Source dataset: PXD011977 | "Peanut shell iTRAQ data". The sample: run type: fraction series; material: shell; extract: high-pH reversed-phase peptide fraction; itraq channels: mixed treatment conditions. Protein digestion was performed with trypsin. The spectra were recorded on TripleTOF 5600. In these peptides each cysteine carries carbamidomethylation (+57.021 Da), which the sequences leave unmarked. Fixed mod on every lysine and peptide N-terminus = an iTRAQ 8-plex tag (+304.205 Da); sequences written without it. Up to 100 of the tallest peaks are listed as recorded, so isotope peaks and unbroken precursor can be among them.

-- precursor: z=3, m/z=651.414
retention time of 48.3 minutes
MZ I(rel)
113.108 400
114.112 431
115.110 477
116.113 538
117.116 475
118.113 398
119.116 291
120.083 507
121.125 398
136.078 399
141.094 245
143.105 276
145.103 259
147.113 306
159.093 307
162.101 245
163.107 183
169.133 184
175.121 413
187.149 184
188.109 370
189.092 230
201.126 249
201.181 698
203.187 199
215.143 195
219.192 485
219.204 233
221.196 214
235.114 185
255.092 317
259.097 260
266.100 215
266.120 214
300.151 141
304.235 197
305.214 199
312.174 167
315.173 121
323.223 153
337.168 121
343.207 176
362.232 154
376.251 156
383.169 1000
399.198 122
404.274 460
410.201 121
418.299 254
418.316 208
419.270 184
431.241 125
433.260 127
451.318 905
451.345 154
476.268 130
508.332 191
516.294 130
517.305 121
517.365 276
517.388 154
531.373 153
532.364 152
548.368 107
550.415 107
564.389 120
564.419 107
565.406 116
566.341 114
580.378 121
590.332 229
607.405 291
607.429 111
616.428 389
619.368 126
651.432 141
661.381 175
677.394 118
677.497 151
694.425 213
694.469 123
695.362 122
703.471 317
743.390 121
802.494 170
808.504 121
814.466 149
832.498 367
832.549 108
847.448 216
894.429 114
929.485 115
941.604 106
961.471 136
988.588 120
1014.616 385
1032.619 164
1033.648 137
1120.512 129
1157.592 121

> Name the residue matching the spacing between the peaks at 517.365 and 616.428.
For a gap of 99.063, the match is valine (V), with residue mass 99.068.

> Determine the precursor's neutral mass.
The expression (m/z − 1.00728) × 3 evaluates to 1951.220 Da.

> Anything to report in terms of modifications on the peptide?
Negative.

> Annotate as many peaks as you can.
mz,ion
451.318,y1 +K
607.405,y3 +GV
694.425,y4 +S
404.274,b1 +V
517.365,b2 +L
616.428,b3 +V
703.471,b4 +S
832.498,b5 +E
1032.619,b7 +VT
1014.616,b7-H2O
305.214,intact tag
113.108,tag reporter
114.112,tag reporter
115.110,tag reporter
116.113,tag reporter
117.116,tag reporter
118.113,tag reporter
119.116,tag reporter

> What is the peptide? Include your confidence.
VLVSEVTLLSGVK
P(correct): 99%

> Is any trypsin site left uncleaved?
It has none.

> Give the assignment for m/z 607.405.
m/z 607.405 is y3: the last 3 residues (GVK), charge 1+.

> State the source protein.
Disease resistance protein (Ahy_A04g017214, A0A445DAC2), residues 37 to 49.

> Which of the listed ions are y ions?
y1, y3 and y4.